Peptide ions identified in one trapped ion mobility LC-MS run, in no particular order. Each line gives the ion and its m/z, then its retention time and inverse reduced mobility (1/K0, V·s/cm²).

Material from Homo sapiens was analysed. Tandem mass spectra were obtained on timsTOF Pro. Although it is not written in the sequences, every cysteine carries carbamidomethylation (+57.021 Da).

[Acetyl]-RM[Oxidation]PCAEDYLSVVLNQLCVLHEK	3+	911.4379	93.4	1.087
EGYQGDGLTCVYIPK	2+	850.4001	60.6	1.077
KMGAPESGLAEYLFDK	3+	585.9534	67.7	0.808
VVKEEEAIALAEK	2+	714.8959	39.4	1.015
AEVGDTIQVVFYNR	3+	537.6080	69.2	0.815
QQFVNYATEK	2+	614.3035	34.9	0.924
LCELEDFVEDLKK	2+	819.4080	73.0	1.102
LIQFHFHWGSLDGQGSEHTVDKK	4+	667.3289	56.3	0.902
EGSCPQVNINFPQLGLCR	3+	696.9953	77.9	0.878
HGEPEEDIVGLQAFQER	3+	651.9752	60.9	0.932
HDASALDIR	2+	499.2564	61.2	0.842
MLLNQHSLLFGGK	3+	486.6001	60.7	0.842
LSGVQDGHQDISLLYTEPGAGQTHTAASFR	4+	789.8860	59.4	0.997
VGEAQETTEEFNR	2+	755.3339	32.8	0.992
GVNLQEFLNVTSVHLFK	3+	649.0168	95.8	0.913
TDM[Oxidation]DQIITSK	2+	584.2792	27.8	0.885
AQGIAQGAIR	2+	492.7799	26.4	0.814
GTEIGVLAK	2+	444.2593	36.5	0.802
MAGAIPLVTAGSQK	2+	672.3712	52.6	0.985
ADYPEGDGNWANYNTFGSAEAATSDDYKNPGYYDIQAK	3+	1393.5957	72.0	1.167
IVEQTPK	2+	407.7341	15.6	0.764
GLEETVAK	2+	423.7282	24.6	0.771
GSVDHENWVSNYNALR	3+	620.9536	49.4	0.832
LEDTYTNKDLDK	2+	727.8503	28.1	0.985
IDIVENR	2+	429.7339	30.7	0.789